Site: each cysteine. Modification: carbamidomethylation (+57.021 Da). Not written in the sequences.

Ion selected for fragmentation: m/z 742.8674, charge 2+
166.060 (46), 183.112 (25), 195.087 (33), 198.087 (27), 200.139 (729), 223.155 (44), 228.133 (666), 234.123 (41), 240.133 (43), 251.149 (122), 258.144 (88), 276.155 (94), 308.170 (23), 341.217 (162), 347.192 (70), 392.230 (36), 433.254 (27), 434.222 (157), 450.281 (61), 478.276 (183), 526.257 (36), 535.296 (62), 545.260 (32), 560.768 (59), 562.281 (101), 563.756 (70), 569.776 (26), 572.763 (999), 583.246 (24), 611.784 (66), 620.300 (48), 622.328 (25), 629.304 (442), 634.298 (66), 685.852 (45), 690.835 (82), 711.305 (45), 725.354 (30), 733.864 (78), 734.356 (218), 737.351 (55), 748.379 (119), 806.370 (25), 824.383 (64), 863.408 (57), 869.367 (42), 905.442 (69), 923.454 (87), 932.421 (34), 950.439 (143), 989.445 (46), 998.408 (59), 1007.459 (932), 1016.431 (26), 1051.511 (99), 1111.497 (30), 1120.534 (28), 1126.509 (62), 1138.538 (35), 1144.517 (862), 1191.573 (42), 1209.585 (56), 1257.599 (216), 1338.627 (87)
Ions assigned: 195.09 [int(HG)] | 200.14 [a2] | 223.16 [int(IH-CO)] | 228.13 [b2] | 251.15 [int(IH)] | 258.14 [y2-H2O] | 276.16 [y2] | 308.17 [int(IHG)] | 341.22 [b3] | 347.19 [y3] | 434.22 [y4] | 450.28 [a4] | 478.28 [b4] | 526.26 [b10²⁺] | 535.30 [b5] | 560.77 [b11-H2O²⁺] | 562.28 [y5] | 563.76 [y11-H2O²⁺] | 569.78 [b11²⁺] | 572.76 [y11²⁺] | 620.30 [y12-H2O²⁺] | 622.33 [b6] | 629.30 [y12²⁺] | 685.85 [y13²⁺] | 733.86 [precursor-H2O²⁺] | 734.36 [precursor-NH3²⁺] | 737.35 [b7] | 748.38 [y7] | 806.37 [b8-H2O] | 824.38 [b8] | 863.41 [y8] | 905.44 [b9-H2O] | 923.45 [b9] | 932.42 [y9-H2O] | 950.44 [y9] | 989.45 [y10-H2O] | 1007.46 [y10] | 1051.51 [b10] | 1120.53 [b11-H2O] | 1126.51 [y11-H2O] | 1138.54 [b11] | 1144.52 [y11] | 1191.57 [b12-H2O] | 1209.59 [b12] | 1257.60 [y12] | 1338.63 [b13]
Proposed sequence: NIIHGSDSVQSAEK
Reliability: confident, 99%
Elemental formula: C61H101N19O24; Calculated mass: 1483.7267 Da; Precursor error: -4.3 ppm; Explained intensity: 91%; Bond coverage: 13 of 13; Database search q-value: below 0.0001; Protein match: Nucleoside diphosphate kinase (LOC100765627, G3HBD3); Observed mass: 1483.720 Da

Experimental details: The sample comes from Cricetulus griseus. Conditions of this sample: strain: CHO-K1 (monoclonal antibody producing); material: cells; medium: SFM-II; treatment: temperature shift to 31 °C. Proteins were proteolysed with trypsin. Measured on Orbitrap Eclipse (HCD).